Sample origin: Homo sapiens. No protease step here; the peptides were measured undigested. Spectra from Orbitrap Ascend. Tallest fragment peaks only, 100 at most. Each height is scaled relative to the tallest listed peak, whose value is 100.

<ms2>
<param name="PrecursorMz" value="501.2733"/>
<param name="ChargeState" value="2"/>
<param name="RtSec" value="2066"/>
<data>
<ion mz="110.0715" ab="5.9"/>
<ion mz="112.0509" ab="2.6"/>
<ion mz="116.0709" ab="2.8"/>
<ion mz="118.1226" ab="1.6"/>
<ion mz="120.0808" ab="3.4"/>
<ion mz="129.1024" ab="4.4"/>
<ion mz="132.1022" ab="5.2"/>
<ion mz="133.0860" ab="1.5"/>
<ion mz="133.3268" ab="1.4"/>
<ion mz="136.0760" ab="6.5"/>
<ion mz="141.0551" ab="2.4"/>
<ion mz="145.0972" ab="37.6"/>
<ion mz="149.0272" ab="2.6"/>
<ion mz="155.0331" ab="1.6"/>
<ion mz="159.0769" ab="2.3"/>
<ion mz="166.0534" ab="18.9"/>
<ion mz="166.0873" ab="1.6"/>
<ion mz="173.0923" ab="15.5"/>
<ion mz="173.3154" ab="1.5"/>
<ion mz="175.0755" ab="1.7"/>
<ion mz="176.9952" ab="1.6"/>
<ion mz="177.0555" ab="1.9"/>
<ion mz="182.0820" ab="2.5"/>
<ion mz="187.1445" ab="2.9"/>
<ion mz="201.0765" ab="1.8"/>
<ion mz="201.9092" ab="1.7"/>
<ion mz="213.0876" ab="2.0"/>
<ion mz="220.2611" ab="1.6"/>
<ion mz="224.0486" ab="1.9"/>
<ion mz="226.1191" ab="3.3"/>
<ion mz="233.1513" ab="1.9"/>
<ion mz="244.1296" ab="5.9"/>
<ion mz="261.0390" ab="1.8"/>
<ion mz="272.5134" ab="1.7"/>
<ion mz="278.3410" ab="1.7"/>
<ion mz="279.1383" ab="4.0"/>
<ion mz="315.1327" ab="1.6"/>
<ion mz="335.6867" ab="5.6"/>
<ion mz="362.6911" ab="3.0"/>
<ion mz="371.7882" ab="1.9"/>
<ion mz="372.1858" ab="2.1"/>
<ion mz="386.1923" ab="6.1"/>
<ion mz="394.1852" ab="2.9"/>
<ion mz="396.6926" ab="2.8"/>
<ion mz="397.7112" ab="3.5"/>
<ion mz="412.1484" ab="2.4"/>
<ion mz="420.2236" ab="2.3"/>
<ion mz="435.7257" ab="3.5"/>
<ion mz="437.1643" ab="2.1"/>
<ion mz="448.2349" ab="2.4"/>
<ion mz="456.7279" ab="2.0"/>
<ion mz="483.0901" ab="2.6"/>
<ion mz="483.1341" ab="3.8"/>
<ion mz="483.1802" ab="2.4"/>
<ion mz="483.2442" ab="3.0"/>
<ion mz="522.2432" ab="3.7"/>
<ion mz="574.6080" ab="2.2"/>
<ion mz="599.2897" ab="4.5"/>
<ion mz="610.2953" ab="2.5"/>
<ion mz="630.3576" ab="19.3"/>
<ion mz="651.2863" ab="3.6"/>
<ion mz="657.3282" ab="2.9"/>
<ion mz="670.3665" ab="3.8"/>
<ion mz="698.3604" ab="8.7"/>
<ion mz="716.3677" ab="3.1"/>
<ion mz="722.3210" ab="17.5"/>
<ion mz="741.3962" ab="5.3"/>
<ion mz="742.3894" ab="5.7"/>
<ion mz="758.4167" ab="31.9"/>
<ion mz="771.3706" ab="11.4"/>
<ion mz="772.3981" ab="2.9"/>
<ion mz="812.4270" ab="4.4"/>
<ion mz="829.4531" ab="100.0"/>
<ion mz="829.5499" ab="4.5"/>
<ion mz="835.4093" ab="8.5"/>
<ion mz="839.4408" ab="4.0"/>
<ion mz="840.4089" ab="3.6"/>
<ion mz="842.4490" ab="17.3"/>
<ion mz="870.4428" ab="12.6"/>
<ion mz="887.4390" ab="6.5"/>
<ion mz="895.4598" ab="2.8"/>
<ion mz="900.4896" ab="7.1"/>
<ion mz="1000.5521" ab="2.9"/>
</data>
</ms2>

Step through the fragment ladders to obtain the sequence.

Precursor m/z 501.2733 at 2+ works out to 1000.532 Da neutral mass.

Take water plus a proton (19.018) as the start and read the y series from the C-terminus:
y1 132.1022: +113.0844 = L/I
y? 630.3576: +498.2554 = an open gap
y? 758.4167: +128.0591 = Q
y? 829.4531: +71.0364 = A
y? 900.4896: +71.0365 = A
Delta (MH+ - last y): 101.05 = T

The b series is read from the N-terminus and starts from a proton (1.007):
b2 173.0923: +172.0850 = maybe A + T; order not shown
b3 244.1296: +71.0373 = A
b4 372.1858: +128.0562 = Q
b6 657.3282: +285.1424 = maybe E + R, or V + W; order not shown
b7 771.3706: +114.0424 = N
b8 870.4428: +99.0722 = V
Mass difference, last b ion to MH+ minus H2O: 113.09 = L/I

Reading, N- to C-terminus: TAAQ(285.1424 Da)NVL (unresolved stretches are given as masses). Read L as L or I.

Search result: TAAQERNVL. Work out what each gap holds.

285.1424 = ER (calculated 285.144)
The whole peptide comes to 1000.530 Da, against 1000.532 measured.

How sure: 0.99
Fragment annotation: 132.1022 = y1 | 630.3576 = y5 | 758.4167 = y6 | 829.4531 = y7 | 900.4896 = y8 | 173.0923 = b2 | 244.1296 = b3 | 372.1858 = b4 | 657.3282 = b6 | 771.3706 = b7 | 386.1923 = b7²⁺ | 870.4428 = b8 | 435.7257 = b8²⁺ | 741.3962 = y6-NH3 | 812.4270 = y7-NH3 | 226.1191 = b3-H2O | 145.0972 = a2 | 842.4490 = a8